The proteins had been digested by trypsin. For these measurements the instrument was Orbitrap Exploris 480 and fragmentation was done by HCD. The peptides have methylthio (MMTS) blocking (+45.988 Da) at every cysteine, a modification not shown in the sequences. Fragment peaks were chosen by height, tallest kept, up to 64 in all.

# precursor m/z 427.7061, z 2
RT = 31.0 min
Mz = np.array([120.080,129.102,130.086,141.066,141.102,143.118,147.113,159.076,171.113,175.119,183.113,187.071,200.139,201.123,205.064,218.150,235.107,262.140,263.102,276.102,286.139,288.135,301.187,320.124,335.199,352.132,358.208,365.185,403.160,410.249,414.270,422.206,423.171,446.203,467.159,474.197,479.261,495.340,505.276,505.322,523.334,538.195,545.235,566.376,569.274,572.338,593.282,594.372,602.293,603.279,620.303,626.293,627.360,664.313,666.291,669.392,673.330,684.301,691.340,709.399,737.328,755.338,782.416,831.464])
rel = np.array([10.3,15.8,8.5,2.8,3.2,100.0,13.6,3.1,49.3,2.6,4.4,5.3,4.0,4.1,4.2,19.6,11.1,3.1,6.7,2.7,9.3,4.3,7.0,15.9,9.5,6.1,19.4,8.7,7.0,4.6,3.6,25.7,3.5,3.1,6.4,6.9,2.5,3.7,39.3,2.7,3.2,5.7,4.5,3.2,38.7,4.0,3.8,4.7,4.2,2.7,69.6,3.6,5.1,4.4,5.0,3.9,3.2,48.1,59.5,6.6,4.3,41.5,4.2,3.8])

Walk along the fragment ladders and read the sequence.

Precursor m/z = 427.7061, charge = 2+, neutral mass = 853.398 Da.

From the C-terminus, the y series, with water plus one proton (19.018) as its origin:
y1 147.113: +128.095 = K
y2 218.150: +71.037 = A
y3 365.185: +147.035 = M(+15.99)
y4 422.206: +57.021 = G
y5 569.274: +147.068 = F
y6 684.301: +115.027 = D
y7 755.338: +71.037 = A
Taking the last y ion from MH+ leaves 99.07 = V

In the b series, reading runs from the N-terminus and begins at a proton (1.007):
b2 171.113: +170.106 = tentatively A + V, or G + L/I, order unknown
b3 286.139: +115.026 = D

The peptide assignment is VADFGM(ox)AK, for which the calculated mass is 853.400 Da.

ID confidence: confident
Marked peaks: a2 = 143.12 | y6-CH4SO = 620.30 | y7-CH4SO = 691.34 | b2 = 171.11 | y6 = 684.30 | y7 = 755.34 | y5-CH4SO = 505.28 | y5 = 569.27 | y4 = 422.21 | y2 = 218.15 | y4-CH4SO = 358.21 | int. DFG = 320.12 | y1-H2O = 129.10 | y1 = 147.11 | int. DF-CO = 235.11 | immonium F = 120.08 | b3 = 286.14 | y3 = 365.19 | y1-NH3 = 130.09 | y3-CH4SO = 301.19 | int. DF = 263.10 | int. DFGM(ox) = 467.16 | int. FGM(ox) = 352.13 | int. AD = 187.07 | y6-H2O = 666.29 | y7-H2O = 737.33 | int. GM(ox) = 205.06 | y2-NH3 = 201.12 | y2-H2O = 200.14 | int. FGM(ox)A = 423.17 | int. AD-CO = 159.08 | int. GM(ox)A = 276.10